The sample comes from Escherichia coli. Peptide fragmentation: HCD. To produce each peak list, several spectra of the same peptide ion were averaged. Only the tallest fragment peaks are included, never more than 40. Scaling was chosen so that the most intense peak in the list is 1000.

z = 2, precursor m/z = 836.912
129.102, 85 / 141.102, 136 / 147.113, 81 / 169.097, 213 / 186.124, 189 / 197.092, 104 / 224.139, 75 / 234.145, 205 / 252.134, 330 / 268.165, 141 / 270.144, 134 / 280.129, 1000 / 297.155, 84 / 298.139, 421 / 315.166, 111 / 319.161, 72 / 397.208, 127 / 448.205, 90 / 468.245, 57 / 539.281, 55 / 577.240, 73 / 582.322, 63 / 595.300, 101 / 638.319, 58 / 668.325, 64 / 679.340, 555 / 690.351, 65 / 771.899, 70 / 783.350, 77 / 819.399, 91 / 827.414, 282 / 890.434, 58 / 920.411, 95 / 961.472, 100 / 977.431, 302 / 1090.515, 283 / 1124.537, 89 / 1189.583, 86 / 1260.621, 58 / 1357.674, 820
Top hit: EK(+58.01)PAVLGHDEAAYSK
How sure: 0.99
Modified residues: carboxymethylation on K2
Formula: C73H113N19O26
Calculated monoisotopic mass: 1671.8104 Da
Share of listed intensity explained: 56%
Backbone bonds with an ion: 13 of 14
From protein: Peptidoglycan-associated lipoprotein (pal, P0A912)
Taxon: Escherichia coli
Residues the ladder does not order: E1-K2
Explained peaks: 129.102 [y1-H2O], 141.102 [int. PA-CO], 147.113 [y1], 169.097 [int. PA], 234.145 [y2], 268.165 [int. PAV], 298.139 [b2-H2O], 397.208 [y3], 468.245 [y4], 539.281 [y5], 595.300 [y11++], 668.325 [y6], 679.340 [y13++], 783.350 [y7], 920.411 [y8], 977.431 [y9], 1090.515 [y10], 1189.583 [y11], 1260.621 [y12], 1357.674 [y13]